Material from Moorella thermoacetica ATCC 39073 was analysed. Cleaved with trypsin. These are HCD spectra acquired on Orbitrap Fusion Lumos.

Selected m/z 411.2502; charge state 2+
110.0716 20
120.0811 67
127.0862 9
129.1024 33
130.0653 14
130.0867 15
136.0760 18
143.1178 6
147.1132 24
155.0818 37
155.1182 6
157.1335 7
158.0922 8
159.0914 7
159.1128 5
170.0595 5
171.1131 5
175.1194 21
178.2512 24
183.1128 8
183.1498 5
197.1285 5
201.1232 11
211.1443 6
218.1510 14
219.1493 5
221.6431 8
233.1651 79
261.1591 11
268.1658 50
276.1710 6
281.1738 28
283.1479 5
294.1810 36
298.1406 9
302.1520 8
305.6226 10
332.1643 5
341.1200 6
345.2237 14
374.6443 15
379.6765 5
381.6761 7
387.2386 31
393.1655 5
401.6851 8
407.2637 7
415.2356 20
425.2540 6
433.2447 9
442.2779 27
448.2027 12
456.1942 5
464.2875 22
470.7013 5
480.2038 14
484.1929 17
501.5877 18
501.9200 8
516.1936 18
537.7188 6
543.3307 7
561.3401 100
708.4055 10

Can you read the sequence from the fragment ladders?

Precursor m/z 411.2502 at 2+ works out to 820.486 Da neutral mass.

Series: y; read from: C-terminus; start: water plus a proton (19.018):
y1 147.1132: +128.0954 = K
y2 294.1810: +147.0678 = F
y3 407.2637: +113.0827 = L/I
y4 464.2875: +57.0238 = G
y5 561.3401: +97.0526 = P
y6 708.4055: +147.0654 = F
Last y ion to whole peptide (MH+): 113.09 = L/I

Starting from a proton (1.007), the b series reads from the N-terminus:
b2 261.1591: +260.1518 = tentatively F + L/I, order unknown
b4 415.2356: +154.0765 = tentatively G + P, order unknown
From the end of the b ladder to the whole peptide (MH+, less water): 388.25 = an unresolved gap

Sequence matched: IFPGLFK (theoretical mass 820.485 Da). Telling L from I takes more than these masses.

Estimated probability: 99%
Peak labels:
F immonium: 120.0811
internal PG-CO: 127.0862
y_1-H2O: 129.1024
y_1-NH3: 130.0867
internal GL-CO: 143.1178
y_1: 147.1132
internal PG: 155.0818
internal GL: 171.1131
a_2: 233.1651
b_2: 261.1591
internal PGL: 268.1658
y_2-H2O: 276.1710
y_5^2+: 281.1738
y_2: 294.1810
internal FPG: 302.1520
a_4: 387.2386
y_3: 407.2637
b_4: 415.2356
y_4: 464.2875
y_5: 561.3401
y_6: 708.4055